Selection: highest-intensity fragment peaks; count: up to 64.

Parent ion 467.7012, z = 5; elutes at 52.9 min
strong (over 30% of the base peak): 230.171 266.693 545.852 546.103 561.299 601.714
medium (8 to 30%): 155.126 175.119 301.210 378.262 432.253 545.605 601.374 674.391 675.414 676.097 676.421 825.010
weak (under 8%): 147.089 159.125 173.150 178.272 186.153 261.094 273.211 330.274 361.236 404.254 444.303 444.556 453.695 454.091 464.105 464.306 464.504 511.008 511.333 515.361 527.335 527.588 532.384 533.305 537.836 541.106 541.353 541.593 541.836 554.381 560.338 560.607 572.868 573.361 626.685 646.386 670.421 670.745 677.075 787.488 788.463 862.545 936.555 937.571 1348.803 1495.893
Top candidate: [TMT6plex]-AMELLK[TMT6plex]VSK[TMT6plex]DK[TMT6plex]R
Reliability: almost certain
Theoretical neutral mass: 2333.4640 Da
Share of listed intensity explained: 53%
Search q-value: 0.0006
Observed mass: 2333.470 Da
Order not fixed by the main ion series: L5-K6, V7-D10
Peak annotations: 175.119 -> y(1), 230.171 -> tag ion, 261.094 -> internal-ME, 266.693 -> y(2) 2+, 273.211 -> a(1), 301.210 -> b(1), 404.254 -> a(2), 432.253 -> b(2), 464.105 -> parent-H2O 5+, 464.306 -> parent-NH3 5+, 464.504 -> parent-NH3 5+ isotope, 515.361 -> y(2)-NH3, 532.384 -> y(2), 533.305 -> a(3), 537.836 -> y(5)-NH3 2+, 554.381 -> y(8) 3+, 561.299 -> b(3), 572.868 -> b(6) 2+, 601.714 -> b(10) 3+, 646.386 -> a(4), 674.391 -> b(4)

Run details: The study covers Homo sapiens and Rattus norvegicus. Protease for the digest: Arg-C. Note that the data were acquired on Orbitrap Fusion Lumos with HCD fragmentation.